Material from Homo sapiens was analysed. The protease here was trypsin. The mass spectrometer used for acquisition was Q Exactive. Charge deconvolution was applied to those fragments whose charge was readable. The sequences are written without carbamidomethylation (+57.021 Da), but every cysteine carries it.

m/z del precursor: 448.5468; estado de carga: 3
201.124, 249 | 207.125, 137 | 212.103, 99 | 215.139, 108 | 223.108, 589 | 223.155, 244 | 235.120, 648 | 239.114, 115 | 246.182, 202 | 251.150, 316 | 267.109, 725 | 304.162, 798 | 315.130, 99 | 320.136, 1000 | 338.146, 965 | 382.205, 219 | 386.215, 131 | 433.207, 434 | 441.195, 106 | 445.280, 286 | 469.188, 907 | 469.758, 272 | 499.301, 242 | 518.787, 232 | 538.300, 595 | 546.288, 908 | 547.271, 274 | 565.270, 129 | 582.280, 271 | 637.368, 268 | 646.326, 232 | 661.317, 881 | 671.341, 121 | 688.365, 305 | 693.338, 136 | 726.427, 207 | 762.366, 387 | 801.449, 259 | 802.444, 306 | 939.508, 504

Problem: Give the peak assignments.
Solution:
y2 +ER	304.162
y3 +E	433.207
y4 +L	546.288
y5 +D	661.317
y6 +T	762.366
b2 +HE	267.109
b3 +A	338.146
b4 +M	469.188
b3-H2O	320.136
a2	239.114
a4	441.195
IT internal	215.139

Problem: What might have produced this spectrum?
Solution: HEAMITDLEER
Assignment confidence: firm

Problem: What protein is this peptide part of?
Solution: Myosin-9 (MYH9, P35579), residues 1025 to 1035.

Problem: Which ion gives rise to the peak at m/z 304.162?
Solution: For m/z 304.162, the assignment is y2: the last 2 residues (ER), charge 1+.